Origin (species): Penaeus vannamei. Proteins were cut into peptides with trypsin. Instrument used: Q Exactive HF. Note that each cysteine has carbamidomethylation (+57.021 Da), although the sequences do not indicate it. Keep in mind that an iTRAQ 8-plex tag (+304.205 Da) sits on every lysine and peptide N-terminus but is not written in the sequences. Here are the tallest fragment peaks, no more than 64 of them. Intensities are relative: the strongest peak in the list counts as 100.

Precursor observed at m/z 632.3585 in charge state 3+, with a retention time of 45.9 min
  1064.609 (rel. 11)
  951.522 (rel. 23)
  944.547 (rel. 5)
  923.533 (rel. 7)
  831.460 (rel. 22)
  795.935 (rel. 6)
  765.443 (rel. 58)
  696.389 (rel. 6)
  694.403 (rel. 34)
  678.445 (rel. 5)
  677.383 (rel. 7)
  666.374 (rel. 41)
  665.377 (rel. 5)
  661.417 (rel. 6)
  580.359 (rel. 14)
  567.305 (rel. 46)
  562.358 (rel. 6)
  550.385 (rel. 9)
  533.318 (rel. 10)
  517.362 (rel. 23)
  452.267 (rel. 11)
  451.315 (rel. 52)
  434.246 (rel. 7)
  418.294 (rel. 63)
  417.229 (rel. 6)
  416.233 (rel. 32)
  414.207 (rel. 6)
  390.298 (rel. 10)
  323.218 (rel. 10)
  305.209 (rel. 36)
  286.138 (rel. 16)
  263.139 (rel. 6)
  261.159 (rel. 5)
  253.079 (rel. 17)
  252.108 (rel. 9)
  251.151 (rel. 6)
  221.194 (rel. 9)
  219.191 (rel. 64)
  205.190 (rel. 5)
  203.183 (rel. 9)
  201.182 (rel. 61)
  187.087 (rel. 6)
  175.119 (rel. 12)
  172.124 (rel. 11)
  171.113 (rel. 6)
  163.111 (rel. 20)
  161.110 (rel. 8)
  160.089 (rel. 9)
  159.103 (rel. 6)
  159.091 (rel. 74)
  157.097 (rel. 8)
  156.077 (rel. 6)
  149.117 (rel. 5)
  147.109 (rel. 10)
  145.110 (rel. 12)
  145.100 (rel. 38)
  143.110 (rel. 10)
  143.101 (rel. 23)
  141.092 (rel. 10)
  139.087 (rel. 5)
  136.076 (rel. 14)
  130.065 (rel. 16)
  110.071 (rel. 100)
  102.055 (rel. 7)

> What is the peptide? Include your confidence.
FDVVWLHNEK, probability 99%

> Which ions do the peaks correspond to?
* 102.055 = E immonium
* 110.071 = H immonium
* 159.091 = W immonium
* 251.151 = LH internal
* 252.108 = HN internal
* 305.209 = intact tag
* 416.233 = y4(2+)
* 451.315 = y1
* 567.305 = b2
* 580.359 = y2
* 666.374 = b3
* 694.403 = y3
* 765.443 = b4
* 831.460 = y4
* 944.547 = y5
* 951.522 = b5
* 1064.609 = b6

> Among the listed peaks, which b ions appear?
b2, b3, b4, b5 and b6.

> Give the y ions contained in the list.
y1, y2, y3, y4 and y5.